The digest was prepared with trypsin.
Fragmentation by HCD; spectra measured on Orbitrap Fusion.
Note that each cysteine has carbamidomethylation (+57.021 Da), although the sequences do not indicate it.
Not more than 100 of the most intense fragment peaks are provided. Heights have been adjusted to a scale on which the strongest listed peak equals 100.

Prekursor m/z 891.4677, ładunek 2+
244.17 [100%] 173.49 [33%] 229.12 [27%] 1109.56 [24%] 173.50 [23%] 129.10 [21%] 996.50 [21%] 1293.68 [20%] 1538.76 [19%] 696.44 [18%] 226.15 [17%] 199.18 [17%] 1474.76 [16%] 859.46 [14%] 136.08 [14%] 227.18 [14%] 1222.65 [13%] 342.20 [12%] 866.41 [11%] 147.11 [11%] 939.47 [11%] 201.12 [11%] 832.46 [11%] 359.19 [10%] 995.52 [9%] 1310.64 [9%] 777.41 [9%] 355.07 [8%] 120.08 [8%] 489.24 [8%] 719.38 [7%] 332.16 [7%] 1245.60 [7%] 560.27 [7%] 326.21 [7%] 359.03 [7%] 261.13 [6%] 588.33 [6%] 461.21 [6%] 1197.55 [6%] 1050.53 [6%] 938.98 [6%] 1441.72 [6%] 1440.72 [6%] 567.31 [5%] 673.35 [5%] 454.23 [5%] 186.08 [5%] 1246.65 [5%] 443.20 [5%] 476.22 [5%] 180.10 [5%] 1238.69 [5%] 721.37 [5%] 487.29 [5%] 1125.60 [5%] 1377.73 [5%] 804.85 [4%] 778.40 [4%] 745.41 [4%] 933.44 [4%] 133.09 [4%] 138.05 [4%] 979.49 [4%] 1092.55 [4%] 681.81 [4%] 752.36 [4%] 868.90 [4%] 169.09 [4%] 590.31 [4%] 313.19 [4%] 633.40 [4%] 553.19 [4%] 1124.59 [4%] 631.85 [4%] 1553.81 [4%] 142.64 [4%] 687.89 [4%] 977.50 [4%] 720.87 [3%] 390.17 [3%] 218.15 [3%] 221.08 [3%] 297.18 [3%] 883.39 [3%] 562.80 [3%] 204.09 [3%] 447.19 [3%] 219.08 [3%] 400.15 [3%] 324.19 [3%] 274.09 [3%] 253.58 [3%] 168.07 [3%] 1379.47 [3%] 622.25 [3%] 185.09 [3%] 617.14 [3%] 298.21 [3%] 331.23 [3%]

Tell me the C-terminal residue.
K (lysine).

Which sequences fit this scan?
VELM[+15.9949]ALNYLMTKDPK, probability 99%

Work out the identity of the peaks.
{"y(1)-H2O": 129.10, "imm(Y)": 136.08, "y(1)": 147.11, "a(2)": 201.12, "internal M[+15.9949]A": 219.08, "y(2)-H2O": 226.15, "b(2)": 229.12, "y(2)": 244.17, "internal LM[+15.9949]": 261.13, "b(3)-H2O": 324.19, "internal LM[+15.9949]A": 332.16, "b(3)": 342.20, "y(3)": 359.19, "internal ELM[+15.9949]": 390.17, "internal ELM[+15.9949]A": 461.21, "internal MTKD": 476.22, "y(4)": 487.29, "b(4)": 489.24, "b(5)": 560.27, "y(5)": 588.33, "b(6)": 673.35, "y(6)": 719.38, "y(12)++": 720.87, "y(12)++ iso1": 721.37, "y(13)++": 777.41, "y(7)": 832.46, "p-CH4SO++": 859.46, "b(8)-NH3": 933.44, "y(8)": 995.52, "y(9)-NH3": 1092.55, "y(9)": 1109.56, "y(10)": 1222.65, "y(11)": 1293.68, "y(12)": 1440.72, "y(12) iso1": 1441.72, "b(13)-CH4SO": 1474.76, "b(13)": 1538.76, "y(13)": 1553.81}

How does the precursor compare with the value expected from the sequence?
The theoretical value, m/z 891.4624, yields a relative error of +5.9 ppm.

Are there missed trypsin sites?
1, C-terminal to K12.

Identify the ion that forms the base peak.
The peak at m/z 244.17 comes from y(2), that is, the last 2 residues (PK), charge 1+.